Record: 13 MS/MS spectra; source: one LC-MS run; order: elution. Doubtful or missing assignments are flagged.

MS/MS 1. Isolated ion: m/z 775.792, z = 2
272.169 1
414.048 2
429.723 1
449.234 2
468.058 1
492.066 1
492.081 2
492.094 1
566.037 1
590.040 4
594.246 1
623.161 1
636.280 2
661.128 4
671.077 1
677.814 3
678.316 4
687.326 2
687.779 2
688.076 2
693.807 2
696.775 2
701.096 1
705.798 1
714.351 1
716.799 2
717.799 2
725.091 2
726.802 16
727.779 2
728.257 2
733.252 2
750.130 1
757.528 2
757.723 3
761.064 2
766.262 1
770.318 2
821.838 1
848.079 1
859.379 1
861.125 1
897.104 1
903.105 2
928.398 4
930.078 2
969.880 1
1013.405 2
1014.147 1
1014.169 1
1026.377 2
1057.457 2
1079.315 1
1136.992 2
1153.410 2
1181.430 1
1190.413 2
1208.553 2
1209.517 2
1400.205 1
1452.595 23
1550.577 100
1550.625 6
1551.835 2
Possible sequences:
#1 KT(+79.97)SQS(+79.97)EEEEAPR	0.55
#2 KTS(+79.97)QS(+79.97)EEEEAPR	0.35
Positional isomers that this scan does not fully resolve.
Taxon: Homo sapiens
Assigned peaks (first sequence):
272.169 1 y2
414.048 2 none
429.723 1 none
449.234 2 none
468.058 1 none
492.066 1 none
492.081 2 none
492.094 1 none
566.037 1 none
590.040 4 none
594.246 1 none
623.161 1 none
636.280 2 none
661.128 4 none
671.077 1 none
677.814 3 none
678.316 4 none
687.326 2 none
687.779 2 none
688.076 2 none
693.807 2 none
696.775 2 none
701.096 1 none
705.798 1 none
714.351 1 none
716.799 2 none
717.799 2 none
725.091 2 none
726.802 16 precursor-H3PO4 2+
727.779 2 none
728.257 2 none
733.252 2 none
750.130 1 none
757.528 2 none
757.723 3 none
761.064 2 none
766.262 1 none
770.318 2 none
821.838 1 none
848.079 1 none
859.379 1 y7
861.125 1 none
897.104 1 none
903.105 2 none
928.398 4 y8-H3PO4
930.078 2 none
969.880 1 none
1013.405 2 none
1014.147 1 none
1014.169 1 none
1026.377 2 y8
1057.457 2 none
1079.315 1 b8
1136.992 2 none
1153.410 2 none
1181.430 1 b10-H3PO4
1190.413 2 none
1208.553 2 none
1209.517 2 none
1400.205 1 none
1452.595 23 none
1550.577 100 precursor
1550.625 6 none
1551.835 2 none

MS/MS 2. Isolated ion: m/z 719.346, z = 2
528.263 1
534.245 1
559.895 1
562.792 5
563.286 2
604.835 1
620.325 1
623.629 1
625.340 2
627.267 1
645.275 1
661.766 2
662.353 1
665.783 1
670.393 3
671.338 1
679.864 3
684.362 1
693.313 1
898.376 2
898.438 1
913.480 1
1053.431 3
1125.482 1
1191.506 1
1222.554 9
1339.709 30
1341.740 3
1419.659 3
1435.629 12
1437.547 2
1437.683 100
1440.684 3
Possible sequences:
#1 SKPNLPSES(+79.97)RSR	0.30
#2 SKPNLPSESRS(+79.97)R	0.30
#3 SKPNLPS(+79.97)ESRSR	0.30
Positional isomers that this scan does not fully resolve.
Taxon: Homo sapiens
Assigned peaks (first sequence):
528.263 1 none
534.245 1 none
559.895 1 none
562.792 5 y10-H3PO4 2+
563.286 2 none
604.835 1 none
620.325 1 none
623.629 1 none
625.340 2 none
627.267 1 none
645.275 1 none
661.766 2 none
662.353 1 none
665.783 1 none
670.393 3 none
671.338 1 none
679.864 3 none
684.362 1 none
693.313 1 none
898.376 2 y7
898.438 1 none
913.480 1 y8-H3PO4
1053.431 3 none
1125.482 1 y9
1191.506 1 none
1222.554 9 y10
1339.709 30 none
1341.740 3 none
1419.659 3 none
1435.629 12 none
1437.547 2 none
1437.683 100 precursor
1440.684 3 none

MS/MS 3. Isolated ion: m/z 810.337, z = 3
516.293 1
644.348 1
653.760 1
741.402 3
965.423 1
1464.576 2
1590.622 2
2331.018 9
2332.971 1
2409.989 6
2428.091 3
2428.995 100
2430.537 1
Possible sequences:
#1 GMKDDKEEEEDGTGS(+79.97)PQLNNR	0.90
Explained intensity: 84%
Bond coverage: 5 of 20
Taxon: Homo sapiens
Assigned peaks:
516.293 1 y4
644.348 1 y5
653.760 1 b11 2+
741.402 3 y6
965.423 1 y8
1464.576 2 b13
1590.622 2 b15-H3PO4
2331.018 9 none
2332.971 1 none
2409.989 6 none
2428.091 3 none
2428.995 100 precursor
2430.537 1 none

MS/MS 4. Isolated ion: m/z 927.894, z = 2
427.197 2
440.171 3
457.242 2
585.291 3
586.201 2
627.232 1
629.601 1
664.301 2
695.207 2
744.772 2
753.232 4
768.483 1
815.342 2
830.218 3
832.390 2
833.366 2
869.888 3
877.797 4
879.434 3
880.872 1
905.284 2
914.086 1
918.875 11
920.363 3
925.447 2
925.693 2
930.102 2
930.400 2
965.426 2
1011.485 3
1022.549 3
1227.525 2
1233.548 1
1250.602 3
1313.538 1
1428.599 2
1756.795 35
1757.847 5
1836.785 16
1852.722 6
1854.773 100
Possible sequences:
#1 EESESTAVGQAHSDIS(+79.97)K	0.90
Explained intensity: 9%
Bond coverage: 4 of 16
Taxon: Homo sapiens
Assigned peaks:
427.197 2 y3
440.171 3 none
457.242 2 none
585.291 3 none
586.201 2 none
627.232 1 none
629.601 1 none
664.301 2 none
695.207 2 none
744.772 2 none
753.232 4 none
768.483 1 none
815.342 2 b8-H2O
830.218 3 none
832.390 2 none
833.366 2 b8
869.888 3 none
877.797 4 none
879.434 3 none
880.872 1 none
905.284 2 none
914.086 1 none
918.875 11 precursor-H2O 2+
920.363 3 none
925.447 2 none
925.693 2 none
930.102 2 none
930.400 2 none
965.426 2 y8
1011.485 3 none
1022.549 3 none
1227.525 2 none
1233.548 1 none
1250.602 3 none
1313.538 1 b13
1428.599 2 b14
1756.795 35 none
1757.847 5 none
1836.785 16 none
1852.722 6 none
1854.773 100 none

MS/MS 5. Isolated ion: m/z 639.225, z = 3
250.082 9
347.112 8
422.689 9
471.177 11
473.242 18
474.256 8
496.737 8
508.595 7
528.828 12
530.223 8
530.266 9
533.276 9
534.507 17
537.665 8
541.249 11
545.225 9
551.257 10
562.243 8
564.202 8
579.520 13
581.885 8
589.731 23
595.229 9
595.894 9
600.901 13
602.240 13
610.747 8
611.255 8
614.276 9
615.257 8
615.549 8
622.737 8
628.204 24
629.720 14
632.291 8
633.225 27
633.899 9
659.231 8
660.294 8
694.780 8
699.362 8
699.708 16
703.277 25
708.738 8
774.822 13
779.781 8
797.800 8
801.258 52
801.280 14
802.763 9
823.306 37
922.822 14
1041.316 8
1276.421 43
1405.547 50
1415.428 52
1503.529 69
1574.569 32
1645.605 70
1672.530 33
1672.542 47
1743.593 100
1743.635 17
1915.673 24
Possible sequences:
#1 ATAAWC(+57.02)TDS(+79.97)GS(+79.97)DDSRR	0.65
#2 ATAAWC(+57.02)TDS(+79.97)GSDDS(+79.97)RR	0.15
#3 ATAAWC(+57.02)TDSGS(+79.97)DDS(+79.97)RR	0.15
Positional isomers that this scan does not fully resolve.
Taxon: Homo sapiens
Assigned peaks (first sequence):
250.082 9 none
347.112 8 none
422.689 9 none
471.177 11 y8-H3PO4 2+
473.242 18 none
474.256 8 none
496.737 8 none
508.595 7 none
528.828 12 none
530.223 8 none
530.266 9 none
533.276 9 y4
534.507 17 none
537.665 8 none
541.249 11 none
545.225 9 none
551.257 10 none
562.243 8 none
564.202 8 none
579.520 13 none
581.885 8 none
589.731 23 none
595.229 9 none
595.894 9 none
600.901 13 none
602.240 13 none
610.747 8 none
611.255 8 none
614.276 9 none
615.257 8 none
615.549 8 y15 3+
622.737 8 none
628.204 24 y10 2+
629.720 14 none
632.291 8 none
633.225 27 precursor-H2O 3+
633.899 9 none
659.231 8 y11-H3PO4 2+
660.294 8 none
694.780 8 none
699.362 8 none
699.708 16 y11-NH3 2+
703.277 25 none
708.738 8 none
774.822 13 none
779.781 8 none
797.800 8 none
801.258 52 y12 2+
801.280 14 none
802.763 9 none
823.306 37 y14-H3PO4 2+
922.822 14 y15 2+
1041.316 8 none
1276.421 43 none
1405.547 50 none
1415.428 52 y11
1503.529 69 y12-H3PO4
1574.569 32 y13-H3PO4
1645.605 70 y14-H3PO4
1672.530 33 none
1672.542 47 y13
1743.593 100 y14
1743.635 17 none
1915.673 24 precursor

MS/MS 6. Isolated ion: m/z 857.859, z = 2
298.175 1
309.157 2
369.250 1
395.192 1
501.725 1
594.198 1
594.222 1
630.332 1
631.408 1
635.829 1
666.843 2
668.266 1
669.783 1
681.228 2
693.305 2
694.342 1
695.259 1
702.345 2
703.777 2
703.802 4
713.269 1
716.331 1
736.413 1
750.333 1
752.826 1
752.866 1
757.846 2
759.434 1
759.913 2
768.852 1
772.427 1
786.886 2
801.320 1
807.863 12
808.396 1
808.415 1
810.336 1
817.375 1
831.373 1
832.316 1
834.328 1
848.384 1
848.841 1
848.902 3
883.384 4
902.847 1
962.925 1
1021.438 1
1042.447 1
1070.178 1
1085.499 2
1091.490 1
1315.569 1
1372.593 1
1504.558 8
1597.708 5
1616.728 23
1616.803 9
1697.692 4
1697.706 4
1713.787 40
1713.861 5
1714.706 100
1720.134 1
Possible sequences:
#1 LPSSET(+79.97)HPEESMYK	0.50
#2 LPSS(+79.97)ETHPEESMYK	0.35
Positional isomers that this scan does not fully resolve.
Taxon: Homo sapiens
Assigned peaks (first sequence):
298.175 1 b3
309.157 2 none
369.250 1 none
395.192 1 none
501.725 1 y8-H2O 2+
594.198 1 none
594.222 1 none
630.332 1 none
631.408 1 none
635.829 1 none
666.843 2 none
668.266 1 none
669.783 1 none
681.228 2 none
693.305 2 none
694.342 1 none
695.259 1 b6
702.345 2 none
703.777 2 none
703.802 4 y12-H3PO4 2+
713.269 1 none
716.331 1 none
736.413 1 none
750.333 1 none
752.826 1 none
752.866 1 none
757.846 2 none
759.434 1 none
759.913 2 none
768.852 1 none
772.427 1 none
786.886 2 none
801.320 1 y13 2+
807.863 12 none
808.396 1 none
808.415 1 none
810.336 1 none
817.375 1 none
831.373 1 none
832.316 1 b7
834.328 1 none
848.384 1 none
848.841 1 precursor-H2O 2+
848.902 3 none
883.384 4 y7
902.847 1 none
962.925 1 none
1021.438 1 none
1042.447 1 none
1070.178 1 none
1085.499 2 none
1091.490 1 none
1315.569 1 none
1372.593 1 none
1504.558 8 y12
1597.708 5 none
1616.728 23 none
1616.803 9 none
1697.692 4 none
1697.706 4 none
1713.787 40 none
1713.861 5 none
1714.706 100 precursor
1720.134 1 none

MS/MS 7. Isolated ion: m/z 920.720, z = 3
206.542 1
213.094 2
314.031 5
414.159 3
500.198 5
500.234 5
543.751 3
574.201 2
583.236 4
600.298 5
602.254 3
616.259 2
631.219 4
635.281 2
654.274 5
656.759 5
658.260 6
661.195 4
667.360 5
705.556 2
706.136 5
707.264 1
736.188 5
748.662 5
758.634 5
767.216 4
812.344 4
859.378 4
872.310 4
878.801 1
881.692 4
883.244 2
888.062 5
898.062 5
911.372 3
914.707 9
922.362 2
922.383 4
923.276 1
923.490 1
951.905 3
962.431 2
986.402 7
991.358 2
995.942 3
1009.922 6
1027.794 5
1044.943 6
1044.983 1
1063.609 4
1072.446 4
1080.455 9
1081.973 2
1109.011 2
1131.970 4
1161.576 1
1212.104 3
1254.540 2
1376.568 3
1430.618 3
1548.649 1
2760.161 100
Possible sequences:
#1 SPDEATAADQESEDDLSASRTS(+79.97)LER	0.35
#2 SPDEATAADQESEDDLSAS(+79.97)RTSLER	0.30
#3 SPDEATAADQESEDDLSASRT(+79.97)SLER	0.15
#4 SPDEATAADQESEDDLS(+79.97)ASRTSLER	0.05
Positional isomers that this scan does not fully resolve.
Taxon: Homo sapiens
Assigned peaks (first sequence):
206.542 1 none
213.094 2 none
314.031 5 none
414.159 3 none
500.198 5 b5
500.234 5 y8 2+
543.751 3 y9 2+
574.201 2 none
583.236 4 b6-H2O
600.298 5 y10 2+
602.254 3 none
616.259 2 none
631.219 4 none
635.281 2 none
654.274 5 b7-H2O
656.759 5 none
658.260 6 none
661.195 4 none
667.360 5 none
705.556 2 none
706.136 5 none
707.264 1 none
736.188 5 none
748.662 5 none
758.634 5 none
767.216 4 none
812.344 4 none
859.378 4 none
872.310 4 none
878.801 1 none
881.692 4 none
883.244 2 none
888.062 5 precursor-H3PO4 3+
898.062 5 none
911.372 3 none
914.707 9 precursor-H2O 3+
922.362 2 none
922.383 4 none
923.276 1 none
923.490 1 none
951.905 3 y16 2+
962.431 2 none
986.402 7 b10
991.358 2 none
995.942 3 y18-H3PO4 2+
1009.922 6 none
1027.794 5 none
1044.943 6 y18 2+
1044.983 1 none
1063.609 4 none
1072.446 4 none
1080.455 9 y19 2+
1081.973 2 none
1109.011 2 none
1131.970 4 none
1161.576 1 none
1212.104 3 none
1254.540 2 none
1376.568 3 none
1430.618 3 none
1548.649 1 none
2760.161 100 precursor

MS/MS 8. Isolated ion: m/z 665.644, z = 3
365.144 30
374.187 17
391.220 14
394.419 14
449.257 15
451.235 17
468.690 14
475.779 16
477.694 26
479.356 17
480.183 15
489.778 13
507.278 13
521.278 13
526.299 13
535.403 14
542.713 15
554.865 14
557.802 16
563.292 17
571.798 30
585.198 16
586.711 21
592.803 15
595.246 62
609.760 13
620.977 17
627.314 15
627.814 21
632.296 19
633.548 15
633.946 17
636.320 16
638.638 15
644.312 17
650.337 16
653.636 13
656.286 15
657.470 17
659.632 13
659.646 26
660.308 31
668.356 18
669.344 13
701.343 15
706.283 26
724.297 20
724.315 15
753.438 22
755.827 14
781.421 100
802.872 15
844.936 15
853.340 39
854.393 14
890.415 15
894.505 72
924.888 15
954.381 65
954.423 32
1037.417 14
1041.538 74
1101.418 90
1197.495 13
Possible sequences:
#1 SERPPTILM(+15.99)TEEPSS(+79.97)PK	0.70
#2 SERPPTILM(+15.99)TEEPS(+79.97)SPK	0.20
Positional isomers that this scan does not fully resolve.
Taxon: Homo sapiens
Assigned peaks (first sequence):
365.144 30 none
374.187 17 none
391.220 14 b7 2+
394.419 14 none
449.257 15 none
451.235 17 none
468.690 14 y8-H2O 2+
475.779 16 none
477.694 26 y8 2+
479.356 17 none
480.183 15 y4-H2O
489.778 13 none
507.278 13 none
521.278 13 b9 2+
526.299 13 none
535.403 14 none
542.713 15 none
554.865 14 none
557.802 16 none
563.292 17 b10-NH3 2+
571.798 30 b10 2+
585.198 16 none
586.711 21 none
592.803 15 none
595.246 62 y5
609.760 13 none
620.977 17 none
627.314 15 b11-H2O 2+
627.814 21 b11-NH3 2+
632.296 19 none
633.548 15 none
633.946 17 none
636.320 16 b11 2+
638.638 15 none
644.312 17 precursor-CH4SO 3+
650.337 16 none
653.636 13 none
656.286 15 none
657.470 17 none
659.632 13 none
659.646 26 precursor-H2O 3+
660.308 31 none
668.356 18 none
669.344 13 none
701.343 15 none
706.283 26 y6-H2O
724.297 20 y6
724.315 15 none
753.438 22 none
755.827 14 none
781.421 100 b7
802.872 15 y14-H2O 2+
844.936 15 none
853.340 39 y7
854.393 14 none
890.415 15 none
894.505 72 b8
924.888 15 none
954.381 65 y8
954.423 32 none
1037.417 14 y9-CH4SO
1041.538 74 b9
1101.418 90 y9
1197.495 13 none

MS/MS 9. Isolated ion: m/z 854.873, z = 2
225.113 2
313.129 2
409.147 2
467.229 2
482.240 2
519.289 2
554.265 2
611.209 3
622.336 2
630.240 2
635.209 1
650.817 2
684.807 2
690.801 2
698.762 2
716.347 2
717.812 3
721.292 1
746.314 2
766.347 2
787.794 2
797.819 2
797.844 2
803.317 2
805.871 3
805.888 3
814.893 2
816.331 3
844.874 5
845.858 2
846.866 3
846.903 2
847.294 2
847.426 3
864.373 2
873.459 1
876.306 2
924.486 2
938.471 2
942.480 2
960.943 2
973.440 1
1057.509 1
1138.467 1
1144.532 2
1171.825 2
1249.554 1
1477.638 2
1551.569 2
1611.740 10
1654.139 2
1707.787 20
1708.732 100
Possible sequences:
#1 LESHSDS(+79.97)PAWSLSGR	0.90
Explained intensity: 53%
Bond coverage: 4 of 14
Taxon: Homo sapiens
Assigned peaks:
225.113 2 none
313.129 2 none
409.147 2 none
467.229 2 b4
482.240 2 none
519.289 2 y5
554.265 2 b5
611.209 3 none
622.336 2 none
630.240 2 b11-H2O 2+
635.209 1 none
650.817 2 none
684.807 2 y13-H3PO4 2+
690.801 2 none
698.762 2 none
716.347 2 none
717.812 3 none
721.292 1 none
746.314 2 none
766.347 2 none
787.794 2 none
797.819 2 none
797.844 2 none
803.317 2 none
805.871 3 none
805.888 3 precursor-H3PO4 2+
814.893 2 none
816.331 3 none
844.874 5 none
845.858 2 precursor-H2O 2+
846.866 3 none
846.903 2 none
847.294 2 none
847.426 3 none
864.373 2 none
873.459 1 y8
876.306 2 none
924.486 2 none
938.471 2 none
942.480 2 y9-H3PO4
960.943 2 none
973.440 1 none
1057.509 1 y10-H3PO4
1138.467 1 y10-NH3
1144.532 2 y11-H3PO4
1171.825 2 none
1249.554 1 none
1477.638 2 none
1551.569 2 none
1611.740 10 none
1654.139 2 none
1707.787 20 none
1708.732 100 precursor

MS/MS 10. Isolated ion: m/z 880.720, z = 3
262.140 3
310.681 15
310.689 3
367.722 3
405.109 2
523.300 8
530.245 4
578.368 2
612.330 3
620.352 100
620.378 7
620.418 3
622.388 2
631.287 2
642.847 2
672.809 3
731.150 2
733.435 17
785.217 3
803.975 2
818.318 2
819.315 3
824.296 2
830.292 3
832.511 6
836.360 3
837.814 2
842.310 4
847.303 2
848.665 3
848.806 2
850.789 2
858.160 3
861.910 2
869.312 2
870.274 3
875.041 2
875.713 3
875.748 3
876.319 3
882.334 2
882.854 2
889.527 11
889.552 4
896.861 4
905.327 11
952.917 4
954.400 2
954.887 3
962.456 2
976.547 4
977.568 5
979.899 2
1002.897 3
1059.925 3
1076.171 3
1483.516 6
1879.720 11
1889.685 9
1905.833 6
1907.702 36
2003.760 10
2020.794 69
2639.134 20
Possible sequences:
#1 HAASYSSDSENQGS(+79.97)YSGVIPPPPGR	0.35
#2 HAASYSSDSENQGSY(+79.97)SGVIPPPPGR	0.30
#3 HAASYSSDS(+79.97)ENQGSYSGVIPPPPGR	0.10
#4 HAASY(+79.97)SSDSENQGSYSGVIPPPPGR	0.10
Positional isomers that this scan does not fully resolve.
Taxon: Homo sapiens
Assigned peaks (first sequence):
262.140 3 none
310.681 15 y6 2+
310.689 3 none
367.722 3 none
405.109 2 none
523.300 8 y5
530.245 4 b5
578.368 2 none
612.330 3 none
620.352 100 y6
620.378 7 none
620.418 3 none
622.388 2 none
631.287 2 none
642.847 2 none
672.809 3 none
731.150 2 none
733.435 17 y7
785.217 3 none
803.975 2 none
818.318 2 none
819.315 3 b8
824.296 2 b15-NH3 2+
830.292 3 none
832.511 6 y8
836.360 3 none
837.814 2 none
842.310 4 none
847.303 2 none
848.665 3 none
848.806 2 none
850.789 2 none
858.160 3 none
861.910 2 none
869.312 2 none
870.274 3 none
875.041 2 precursor-NH3 3+
875.713 3 none
875.748 3 none
876.319 3 b16 2+
882.334 2 none
882.854 2 none
889.527 11 y9
889.552 4 none
896.861 4 none
905.327 11 none
952.917 4 none
954.400 2 none
954.887 3 none
962.456 2 none
976.547 4 y10
977.568 5 none
979.899 2 none
1002.897 3 none
1059.925 3 none
1076.171 3 none
1483.516 6 b14-H2O
1879.720 11 a18
1889.685 9 b18-H2O
1905.833 6 none
1907.702 36 b18
2003.760 10 b19-NH3
2020.794 69 b19
2639.134 20 none

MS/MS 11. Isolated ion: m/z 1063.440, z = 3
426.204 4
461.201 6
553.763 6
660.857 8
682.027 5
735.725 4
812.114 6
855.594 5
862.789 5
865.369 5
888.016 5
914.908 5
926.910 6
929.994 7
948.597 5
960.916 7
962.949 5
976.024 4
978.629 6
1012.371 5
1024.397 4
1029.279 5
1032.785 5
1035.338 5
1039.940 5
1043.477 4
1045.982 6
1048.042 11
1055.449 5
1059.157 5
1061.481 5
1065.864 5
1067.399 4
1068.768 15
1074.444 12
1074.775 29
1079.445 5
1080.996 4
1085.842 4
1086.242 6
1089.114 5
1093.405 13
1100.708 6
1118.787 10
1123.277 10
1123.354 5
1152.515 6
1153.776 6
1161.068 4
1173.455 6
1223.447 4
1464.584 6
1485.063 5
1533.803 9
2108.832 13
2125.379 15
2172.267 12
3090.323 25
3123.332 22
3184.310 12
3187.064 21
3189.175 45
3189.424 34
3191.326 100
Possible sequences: no peptide assigned

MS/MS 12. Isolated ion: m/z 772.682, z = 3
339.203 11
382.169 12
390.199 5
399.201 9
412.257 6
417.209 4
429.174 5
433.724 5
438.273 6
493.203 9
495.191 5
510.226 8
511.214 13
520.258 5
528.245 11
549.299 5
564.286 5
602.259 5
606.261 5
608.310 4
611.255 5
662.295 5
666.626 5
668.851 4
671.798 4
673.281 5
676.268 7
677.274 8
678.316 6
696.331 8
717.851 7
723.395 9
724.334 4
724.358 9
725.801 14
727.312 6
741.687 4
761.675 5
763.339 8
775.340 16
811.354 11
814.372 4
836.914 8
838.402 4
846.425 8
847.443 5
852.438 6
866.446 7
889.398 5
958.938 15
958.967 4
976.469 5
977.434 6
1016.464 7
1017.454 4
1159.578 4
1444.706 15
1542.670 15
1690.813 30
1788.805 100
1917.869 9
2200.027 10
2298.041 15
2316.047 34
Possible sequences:
#1 EGVNQPAAVVMEDSS(+79.97)PHEALR	0.90
Explained intensity: 52%
Bond coverage: 7 of 20
Taxon: Homo sapiens
Assigned peaks:
339.203 11 internal PAAV
382.169 12 b4-H2O
390.199 5 none
399.201 9 internal GVNQ
412.257 6 none
417.209 4 none
429.174 5 none
433.724 5 none
438.273 6 internal PAAVV
493.203 9 none
495.191 5 none
510.226 8 b5-H2O
511.214 13 b5-NH3
520.258 5 none
528.245 11 b5
549.299 5 none
564.286 5 none
602.259 5 none
606.261 5 none
608.310 4 y5-NH3
611.255 5 none
662.295 5 none
666.626 5 none
668.851 4 none
671.798 4 none
673.281 5 none
676.268 7 y11 2+
677.274 8 none
678.316 6 b7-H2O
696.331 8 b7
717.851 7 none
723.395 9 none
724.334 4 none
724.358 9 none
725.801 14 y12 2+
727.312 6 none
741.687 4 none
761.675 5 none
763.339 8 none
775.340 16 y13 2+
811.354 11 none
814.372 4 none
836.914 8 none
838.402 4 none
846.425 8 none
847.443 5 none
852.438 6 none
866.446 7 b9
889.398 5 y7
958.938 15 y17 2+
958.967 4 none
976.469 5 none
977.434 6 none
1016.464 7 none
1017.454 4 none
1159.578 4 none
1444.706 15 none
1542.670 15 none
1690.813 30 y16-H3PO4
1788.805 100 y16
1917.869 9 none
2200.027 10 none
2298.041 15 none
2316.047 34 precursor

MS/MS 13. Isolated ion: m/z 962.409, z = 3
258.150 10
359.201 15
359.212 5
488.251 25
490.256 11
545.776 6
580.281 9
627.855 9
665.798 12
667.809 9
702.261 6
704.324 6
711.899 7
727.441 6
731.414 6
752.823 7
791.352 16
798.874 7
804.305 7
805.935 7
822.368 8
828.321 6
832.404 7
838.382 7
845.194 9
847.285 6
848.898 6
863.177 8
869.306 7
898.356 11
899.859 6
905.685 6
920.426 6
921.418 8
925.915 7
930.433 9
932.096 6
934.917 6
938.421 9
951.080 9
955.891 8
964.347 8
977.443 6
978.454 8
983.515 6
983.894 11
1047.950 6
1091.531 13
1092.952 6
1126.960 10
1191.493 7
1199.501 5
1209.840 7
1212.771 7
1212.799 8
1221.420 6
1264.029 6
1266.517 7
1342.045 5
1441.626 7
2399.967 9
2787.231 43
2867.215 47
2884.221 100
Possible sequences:
#1 RSS(+79.97)DPALIGLS(+79.97)TSVSDSNFSSEEPSR	0.30
#2 RS(+79.97)SDPALIGLS(+79.97)TSVSDSNFSSEEPSR	0.25
#3 RSS(+79.97)DPALIGLSTSVS(+79.97)DSNFSSEEPSR	0.05
#4 RS(+79.97)SDPALIGLSTSVS(+79.97)DSNFSSEEPSR	0.05
Positional isomers that this scan does not fully resolve.
Assigned peaks (first sequence):
258.150 10 none
359.201 15 y3
359.212 5 none
488.251 25 y4
490.256 11 none
545.776 6 b10 2+
580.281 9 b11-H3PO4 2+
627.855 9 none
665.798 12 none
667.809 9 none
702.261 6 none
704.324 6 y6
711.899 7 none
727.441 6 none
731.414 6 none
752.823 7 none
791.352 16 y7
798.874 7 none
804.305 7 none
805.935 7 none
822.368 8 none
828.321 6 none
832.404 7 none
838.382 7 none
845.194 9 none
847.285 6 none
848.898 6 none
863.177 8 none
869.306 7 none
898.356 11 y16 2+
899.859 6 none
905.685 6 none
920.426 6 b8
921.418 8 none
925.915 7 none
930.433 9 none
932.096 6 none
934.917 6 none
938.421 9 y8
951.080 9 none
955.891 8 none
964.347 8 none
977.443 6 b9
978.454 8 none
983.515 6 none
983.894 11 none
1047.950 6 b19 2+
1091.531 13 none
1092.952 6 none
1126.960 10 none
1191.493 7 none
1199.501 5 b22 2+
1209.840 7 none
1212.771 7 none
1212.799 8 none
1221.420 6 none
1264.029 6 b23 2+
1266.517 7 none
1342.045 5 none
1441.626 7 none
2399.967 9 none
2787.231 43 none
2867.215 47 none
2884.221 100 none

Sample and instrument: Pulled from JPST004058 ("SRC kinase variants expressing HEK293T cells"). Derived from Homo sapiens. Digestion protease: trypsin.